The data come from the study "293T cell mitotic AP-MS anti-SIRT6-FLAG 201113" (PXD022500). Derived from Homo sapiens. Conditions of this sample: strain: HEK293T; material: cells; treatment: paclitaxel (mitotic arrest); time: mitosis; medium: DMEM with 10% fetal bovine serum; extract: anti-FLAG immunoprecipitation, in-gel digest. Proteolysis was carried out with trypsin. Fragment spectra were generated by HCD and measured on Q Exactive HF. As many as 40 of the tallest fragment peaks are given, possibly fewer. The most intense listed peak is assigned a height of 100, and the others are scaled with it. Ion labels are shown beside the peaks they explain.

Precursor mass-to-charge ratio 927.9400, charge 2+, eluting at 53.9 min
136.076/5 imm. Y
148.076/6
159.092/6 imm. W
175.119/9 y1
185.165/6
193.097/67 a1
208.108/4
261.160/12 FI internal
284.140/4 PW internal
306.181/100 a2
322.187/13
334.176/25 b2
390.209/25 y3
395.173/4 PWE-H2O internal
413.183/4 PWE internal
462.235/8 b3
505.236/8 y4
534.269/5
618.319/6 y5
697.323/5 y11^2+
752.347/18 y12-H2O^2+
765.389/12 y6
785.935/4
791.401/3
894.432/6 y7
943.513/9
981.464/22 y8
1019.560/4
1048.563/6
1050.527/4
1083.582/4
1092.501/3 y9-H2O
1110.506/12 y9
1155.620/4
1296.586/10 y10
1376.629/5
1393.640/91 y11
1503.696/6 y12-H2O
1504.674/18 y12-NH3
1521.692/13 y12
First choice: (cam)-YIQPWESEFIDSQR
Assignment confidence: 65%
Next best: other 35%
Measured neutral mass: 1853.865 Da